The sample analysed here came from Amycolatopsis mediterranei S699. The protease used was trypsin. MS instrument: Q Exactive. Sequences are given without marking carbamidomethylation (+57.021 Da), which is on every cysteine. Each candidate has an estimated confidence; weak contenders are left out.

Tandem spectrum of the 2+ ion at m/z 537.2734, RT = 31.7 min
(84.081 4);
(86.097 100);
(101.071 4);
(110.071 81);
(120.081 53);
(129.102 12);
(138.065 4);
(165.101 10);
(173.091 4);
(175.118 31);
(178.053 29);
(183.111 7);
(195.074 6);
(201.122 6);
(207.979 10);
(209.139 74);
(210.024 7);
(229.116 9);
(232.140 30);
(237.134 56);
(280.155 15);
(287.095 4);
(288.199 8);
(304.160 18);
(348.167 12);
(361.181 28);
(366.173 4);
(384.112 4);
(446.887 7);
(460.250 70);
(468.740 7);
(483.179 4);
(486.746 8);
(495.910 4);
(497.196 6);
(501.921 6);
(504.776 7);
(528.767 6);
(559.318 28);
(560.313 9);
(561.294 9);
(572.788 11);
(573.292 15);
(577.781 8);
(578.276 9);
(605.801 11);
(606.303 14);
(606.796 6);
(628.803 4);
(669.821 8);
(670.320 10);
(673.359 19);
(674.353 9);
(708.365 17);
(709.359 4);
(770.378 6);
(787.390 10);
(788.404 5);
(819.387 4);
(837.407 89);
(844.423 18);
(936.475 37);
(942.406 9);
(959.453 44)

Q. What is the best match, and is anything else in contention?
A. HVEFKEER 0.99

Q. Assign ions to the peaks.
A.
m/z 84.081: immonium K-NH3
m/z 110.071: immonium H
m/z 120.081: immonium F
m/z 175.118: y1
m/z 209.139: a2
m/z 237.134: b2
m/z 304.160: y2
m/z 348.167: b3-H2O
m/z 366.173: b3
m/z 468.740: y7^2+
m/z 561.294: y4
m/z 708.365: y5
m/z 770.378: b6
m/z 837.407: y6
m/z 936.475: y7
Another precursor seems to contribute: LDGNNVVEGR [z=2] - b2 229.116, y2 232.140, y3 361.181, y4 460.250, y5 559.318, y6 673.359, y8 844.423, y9 959.453